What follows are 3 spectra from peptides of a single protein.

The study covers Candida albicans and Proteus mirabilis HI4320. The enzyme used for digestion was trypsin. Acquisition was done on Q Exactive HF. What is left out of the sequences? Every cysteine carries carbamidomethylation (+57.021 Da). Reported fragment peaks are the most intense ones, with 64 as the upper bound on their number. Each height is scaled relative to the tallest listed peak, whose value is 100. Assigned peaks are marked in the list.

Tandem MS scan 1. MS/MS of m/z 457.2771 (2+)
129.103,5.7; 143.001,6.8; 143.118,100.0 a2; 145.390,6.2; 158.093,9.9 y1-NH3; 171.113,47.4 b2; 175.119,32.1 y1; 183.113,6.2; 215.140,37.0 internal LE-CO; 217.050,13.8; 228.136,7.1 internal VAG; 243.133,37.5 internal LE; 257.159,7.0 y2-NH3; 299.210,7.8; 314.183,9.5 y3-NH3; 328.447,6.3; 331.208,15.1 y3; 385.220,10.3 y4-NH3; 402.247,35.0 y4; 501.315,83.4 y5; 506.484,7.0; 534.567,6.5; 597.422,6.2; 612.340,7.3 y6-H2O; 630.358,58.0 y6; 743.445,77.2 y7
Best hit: AVLEVAGVR, probability 0.99

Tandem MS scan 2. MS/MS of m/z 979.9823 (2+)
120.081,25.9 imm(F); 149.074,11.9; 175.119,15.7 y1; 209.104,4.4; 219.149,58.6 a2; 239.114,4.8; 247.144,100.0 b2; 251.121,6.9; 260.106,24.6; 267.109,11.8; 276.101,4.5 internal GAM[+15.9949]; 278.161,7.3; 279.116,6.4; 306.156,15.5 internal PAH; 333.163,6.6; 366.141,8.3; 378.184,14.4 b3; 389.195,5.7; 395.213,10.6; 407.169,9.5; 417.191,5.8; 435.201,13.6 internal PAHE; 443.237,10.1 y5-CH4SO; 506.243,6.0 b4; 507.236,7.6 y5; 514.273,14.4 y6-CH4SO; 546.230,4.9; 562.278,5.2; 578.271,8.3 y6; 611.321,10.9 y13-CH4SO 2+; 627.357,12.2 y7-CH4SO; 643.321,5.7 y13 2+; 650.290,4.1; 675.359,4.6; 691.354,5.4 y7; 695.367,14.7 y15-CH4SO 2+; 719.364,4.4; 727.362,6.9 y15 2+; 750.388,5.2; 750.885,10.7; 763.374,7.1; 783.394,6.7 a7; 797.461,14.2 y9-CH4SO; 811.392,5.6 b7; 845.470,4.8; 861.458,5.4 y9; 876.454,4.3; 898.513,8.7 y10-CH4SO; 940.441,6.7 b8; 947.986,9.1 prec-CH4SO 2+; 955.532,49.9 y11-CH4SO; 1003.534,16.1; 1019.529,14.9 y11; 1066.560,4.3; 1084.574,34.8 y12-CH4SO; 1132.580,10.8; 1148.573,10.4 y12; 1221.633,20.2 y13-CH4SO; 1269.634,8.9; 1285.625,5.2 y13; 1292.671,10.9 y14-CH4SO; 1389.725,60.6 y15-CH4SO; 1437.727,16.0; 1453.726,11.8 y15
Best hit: VFMQPAHEGTGIIAGGAM[+15.9949]R, probability 0.99

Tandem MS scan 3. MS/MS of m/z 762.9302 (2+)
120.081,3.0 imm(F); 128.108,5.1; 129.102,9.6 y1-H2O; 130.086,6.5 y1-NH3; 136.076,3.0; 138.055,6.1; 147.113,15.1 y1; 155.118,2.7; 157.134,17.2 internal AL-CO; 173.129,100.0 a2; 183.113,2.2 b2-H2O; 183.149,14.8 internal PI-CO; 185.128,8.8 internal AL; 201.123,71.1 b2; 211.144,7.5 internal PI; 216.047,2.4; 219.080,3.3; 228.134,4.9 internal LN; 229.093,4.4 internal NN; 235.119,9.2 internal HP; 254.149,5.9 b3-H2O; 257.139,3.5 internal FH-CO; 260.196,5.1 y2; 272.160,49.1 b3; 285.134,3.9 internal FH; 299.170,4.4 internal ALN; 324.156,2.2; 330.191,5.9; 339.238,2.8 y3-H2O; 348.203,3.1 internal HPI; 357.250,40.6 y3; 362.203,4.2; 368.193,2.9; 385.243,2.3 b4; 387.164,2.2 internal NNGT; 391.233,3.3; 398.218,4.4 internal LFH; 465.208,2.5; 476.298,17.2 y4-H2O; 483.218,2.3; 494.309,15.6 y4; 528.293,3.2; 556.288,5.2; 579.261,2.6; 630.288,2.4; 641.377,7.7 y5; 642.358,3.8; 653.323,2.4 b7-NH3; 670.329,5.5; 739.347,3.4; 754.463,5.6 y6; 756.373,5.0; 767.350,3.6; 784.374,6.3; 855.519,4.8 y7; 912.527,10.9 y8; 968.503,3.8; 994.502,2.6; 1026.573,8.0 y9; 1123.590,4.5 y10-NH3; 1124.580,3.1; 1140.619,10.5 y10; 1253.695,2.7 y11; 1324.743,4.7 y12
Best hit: TVALNNGTLFHPIK, probability 0.99

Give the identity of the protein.
Small ribosomal subunit protein uS5 (rpsE, B4F1K1, Proteus mirabilis).

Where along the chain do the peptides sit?
TVALNNGTLFHPIK (73-86), VFMQPAHEGTGIIAGGAMR (94-112), AVLEVAGVR (113-121).

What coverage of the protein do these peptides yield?
The coverage comes to 42 of 166 residues, or 25%.